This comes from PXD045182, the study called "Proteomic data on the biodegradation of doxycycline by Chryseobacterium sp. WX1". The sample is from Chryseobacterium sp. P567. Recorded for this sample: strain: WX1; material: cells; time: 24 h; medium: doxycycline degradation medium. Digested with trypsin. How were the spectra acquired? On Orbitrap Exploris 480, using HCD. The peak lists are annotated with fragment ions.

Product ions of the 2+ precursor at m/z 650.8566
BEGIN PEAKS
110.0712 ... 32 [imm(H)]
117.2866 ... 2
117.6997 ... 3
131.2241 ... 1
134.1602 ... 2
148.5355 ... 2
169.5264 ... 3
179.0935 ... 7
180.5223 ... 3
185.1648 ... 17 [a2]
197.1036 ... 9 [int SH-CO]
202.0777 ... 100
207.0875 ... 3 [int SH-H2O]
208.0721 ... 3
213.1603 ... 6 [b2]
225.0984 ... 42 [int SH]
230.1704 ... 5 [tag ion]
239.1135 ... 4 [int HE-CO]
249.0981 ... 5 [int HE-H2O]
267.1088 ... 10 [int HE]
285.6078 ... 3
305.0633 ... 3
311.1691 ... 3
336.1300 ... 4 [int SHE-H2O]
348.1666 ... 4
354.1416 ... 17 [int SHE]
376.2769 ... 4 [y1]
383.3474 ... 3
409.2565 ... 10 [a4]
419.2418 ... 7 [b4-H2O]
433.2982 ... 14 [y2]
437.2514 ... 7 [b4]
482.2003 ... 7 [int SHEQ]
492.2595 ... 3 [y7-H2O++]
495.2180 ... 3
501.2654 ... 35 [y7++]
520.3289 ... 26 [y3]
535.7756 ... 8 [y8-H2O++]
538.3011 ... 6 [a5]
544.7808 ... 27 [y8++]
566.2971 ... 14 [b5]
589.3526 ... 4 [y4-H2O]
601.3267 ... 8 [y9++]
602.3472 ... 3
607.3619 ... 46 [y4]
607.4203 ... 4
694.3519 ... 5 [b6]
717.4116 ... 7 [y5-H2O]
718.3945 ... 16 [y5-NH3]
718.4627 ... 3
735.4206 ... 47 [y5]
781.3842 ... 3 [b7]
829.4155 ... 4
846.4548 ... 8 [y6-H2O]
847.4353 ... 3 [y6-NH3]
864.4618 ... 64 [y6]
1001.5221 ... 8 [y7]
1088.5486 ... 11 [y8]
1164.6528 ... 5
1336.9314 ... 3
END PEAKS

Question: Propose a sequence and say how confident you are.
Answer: VISHEQSSGK[TMT6plex]
Posterior probability: 0.99

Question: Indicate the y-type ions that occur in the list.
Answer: y1, y2, y3, y4, y5, y6, y7, y8 and y9.

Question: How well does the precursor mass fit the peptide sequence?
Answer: The calculated m/z comes out at 650.8566, for an error of +0.1 ppm.

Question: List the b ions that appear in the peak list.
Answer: b2, b4, b5, b6 and b7.